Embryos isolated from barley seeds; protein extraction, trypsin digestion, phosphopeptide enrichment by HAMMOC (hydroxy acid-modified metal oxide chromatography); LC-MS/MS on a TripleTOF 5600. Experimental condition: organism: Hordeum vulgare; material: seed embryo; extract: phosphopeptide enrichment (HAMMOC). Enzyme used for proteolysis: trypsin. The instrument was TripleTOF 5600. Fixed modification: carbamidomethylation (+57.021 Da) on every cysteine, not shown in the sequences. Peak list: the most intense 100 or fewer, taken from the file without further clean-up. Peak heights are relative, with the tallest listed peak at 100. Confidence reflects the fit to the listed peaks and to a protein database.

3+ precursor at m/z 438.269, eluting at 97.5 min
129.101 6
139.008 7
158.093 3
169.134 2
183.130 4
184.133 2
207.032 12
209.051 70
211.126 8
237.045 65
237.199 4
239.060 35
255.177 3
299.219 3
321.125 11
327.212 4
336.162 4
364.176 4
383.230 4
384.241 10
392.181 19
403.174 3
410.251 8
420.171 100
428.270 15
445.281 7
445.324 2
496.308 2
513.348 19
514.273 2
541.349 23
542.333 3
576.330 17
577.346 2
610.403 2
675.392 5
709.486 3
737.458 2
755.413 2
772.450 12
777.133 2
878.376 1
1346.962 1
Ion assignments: y4 (445.281), y5 +M (576.330), y6 +V (675.392), y7 +P (772.450), b3 +RAV (327.212), b4 +T (428.270), b5 +I (541.349), b7 +PV (737.458), y1-NH3 (158.093), y7-NH3 (755.413), b4-H2O (410.251), a3 (299.219), a5 (513.348)
Candidate sequences: {"RAVTIPVMAKAR": 0.99}
Share of listed intensity explained: 23%; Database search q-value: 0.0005; Precursor neutral mass: 1311.785 Da; Order taken from the database: R1-V3, A9-R12